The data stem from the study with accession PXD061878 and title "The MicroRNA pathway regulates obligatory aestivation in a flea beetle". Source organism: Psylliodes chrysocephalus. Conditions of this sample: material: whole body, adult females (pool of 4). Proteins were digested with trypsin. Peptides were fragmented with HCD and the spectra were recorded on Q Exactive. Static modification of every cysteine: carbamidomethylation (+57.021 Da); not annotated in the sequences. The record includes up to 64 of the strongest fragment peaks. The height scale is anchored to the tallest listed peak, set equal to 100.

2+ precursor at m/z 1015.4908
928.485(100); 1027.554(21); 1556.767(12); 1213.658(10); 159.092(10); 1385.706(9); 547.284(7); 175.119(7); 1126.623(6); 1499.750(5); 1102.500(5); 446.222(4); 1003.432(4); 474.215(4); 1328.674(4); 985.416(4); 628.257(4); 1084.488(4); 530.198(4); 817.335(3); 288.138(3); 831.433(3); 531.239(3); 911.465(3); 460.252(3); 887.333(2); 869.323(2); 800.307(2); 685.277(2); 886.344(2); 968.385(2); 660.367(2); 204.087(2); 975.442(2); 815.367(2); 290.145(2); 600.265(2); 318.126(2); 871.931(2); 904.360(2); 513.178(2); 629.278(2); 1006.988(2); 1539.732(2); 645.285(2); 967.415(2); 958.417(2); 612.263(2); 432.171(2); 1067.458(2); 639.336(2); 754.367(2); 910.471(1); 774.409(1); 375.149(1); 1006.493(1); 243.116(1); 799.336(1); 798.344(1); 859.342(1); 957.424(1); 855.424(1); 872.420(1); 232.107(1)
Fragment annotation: 175.119 y1 +R | 290.145 y2 +D | 460.252 y4 +GL | 547.284 y5 +S | 660.367 y6 +I | 774.409 y7 +N | 831.433 y8 +G | 928.485 y9 +P | 1027.554 y10 +V | 1126.623 y11 +V | 1213.658 y12 +S | 1328.674 y13 +D | 1385.706 y14 +G | 1499.750 y15 +N | 1556.767 y16 +G | 871.931 y17^2 +W | 288.138 b3 +VGM | 474.215 b4 +W | 531.239 b5 +G | 645.285 b6 +N | 817.335 b8 +GD | 904.360 b9 +S | 1003.432 b10 +V | 1102.500 b11 +V | 910.471 y9-18 | 911.465 y9-17 | 1539.732 y16-17 | 628.257 b6-17 | 685.277 b7-17 | 800.307 b8-17 | 886.344 b9-18 | 887.333 b9-17 | 985.416 b10-18 | 1084.488 b11-18 | 446.222 a4 | 975.442 a10 | 1006.493 parent-18^2 | 1006.988 parent-17^2 | 318.126 int MW | 375.149 int GMW | 432.171 int GMWG | 159.092 Imm-W
Shortlist: {"VGMWGNGDSVVPGNISGLDR": 0.99}
Modified residues: none | Chemical formula: C86H136N26O29S | Precursor mass error: -0.8 ppm | Share of listed intensity explained: 88% | Cleavages seen: 16 of 19 | Source protein: Malic enzyme (PSYICH_LOCUS2304, A0A9P0CJJ4) | Protein positions: 69-88 | Organism: Psylliodes chrysocephalus | Observed mass: 2028.967 Da